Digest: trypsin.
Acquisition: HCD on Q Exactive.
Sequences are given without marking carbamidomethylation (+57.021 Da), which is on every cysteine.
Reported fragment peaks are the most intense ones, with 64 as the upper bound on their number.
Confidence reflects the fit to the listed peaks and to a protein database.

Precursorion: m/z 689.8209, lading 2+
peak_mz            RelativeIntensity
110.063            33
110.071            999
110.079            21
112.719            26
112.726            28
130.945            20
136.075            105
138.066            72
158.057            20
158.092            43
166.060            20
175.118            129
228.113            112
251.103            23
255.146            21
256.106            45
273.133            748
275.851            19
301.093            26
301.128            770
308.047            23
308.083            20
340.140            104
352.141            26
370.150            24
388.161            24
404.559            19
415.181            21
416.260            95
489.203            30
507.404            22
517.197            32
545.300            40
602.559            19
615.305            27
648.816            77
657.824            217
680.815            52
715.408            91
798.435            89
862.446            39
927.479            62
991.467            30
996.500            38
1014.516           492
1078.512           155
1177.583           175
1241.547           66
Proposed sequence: HYSEM(ox)GLEQLR (almost certain)
PTMs: oxidation on M5
Chemical formula: C58H91N17O20S
Theoretical neutral mass: 1377.6347 Da
Mass error: -5.4 ppm
Order taken from the database: H1-Y2, G6-L7, Q9-L10
Peak assignments: [(110.071, "H immonium"), (136.075, "Y immonium"), (158.092, "y1-NH3"), (175.118, "y1"), (251.103, "int YS"), (273.133, "a2"), (301.128, "b2"), (370.150, "b3-H2O"), (388.161, "b3"), (416.260, "y3"), (517.197, "b4"), (545.300, "y4"), (657.824, "prec-CH4SO^2"), (680.815, "prec-H2O^2"), (715.408, "y6"), (862.446, "y7"), (927.479, "y8-CH4SO"), (1014.516, "y9-CH4SO"), (1078.512, "y9"), (1177.583, "y10-CH4SO")]